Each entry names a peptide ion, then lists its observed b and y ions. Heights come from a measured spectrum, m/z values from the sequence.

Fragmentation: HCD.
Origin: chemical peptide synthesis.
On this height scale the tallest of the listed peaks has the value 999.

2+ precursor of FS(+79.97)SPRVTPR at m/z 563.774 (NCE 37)
175.119/999 (y1)
272.172/579 (y2)
363.224/809 (y6²⁺)
373.219/509 (y3)
406.741/350 (y7²⁺)
472.288/819 (y4)
725.442/90 (y6)

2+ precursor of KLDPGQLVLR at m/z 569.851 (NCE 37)
175.119/70 (y1)
242.186/30 (b2)
288.203/20 (y2)
357.213/100 (b3)
387.271/20 (y3)
391.748/30 (y7²⁺)
500.355/30 (y4)
628.414/20 (y5)
685.436/60 (y6)
782.488/999 (y7)
897.515/110 (y8)
1010.599/50 (y9)

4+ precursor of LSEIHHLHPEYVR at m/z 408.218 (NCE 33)
175.119/240 (y1)
201.123/80 (b2)
274.187/50 (y2)
323.175/30 (b8³⁺)
330.166/20 (b3)
332.177/759 (y5²⁺)
350.854/20 (y8³⁺)
396.540/190 (y9³⁺)
400.706/120 (y6²⁺)
434.235/70 (y10³⁺)
437.251/480 (y3)
457.248/30 (y7²⁺)
506.260/120 (y12³⁺)
525.778/310 (y8²⁺)
566.293/460 (y4)
580.309/20 (b5)
594.307/220 (y9²⁺)
650.849/60 (y10²⁺)
663.346/999 (y5)
717.368/170 (b6)
800.405/290 (y6)
913.489/170 (y7)
1050.548/60 (y8)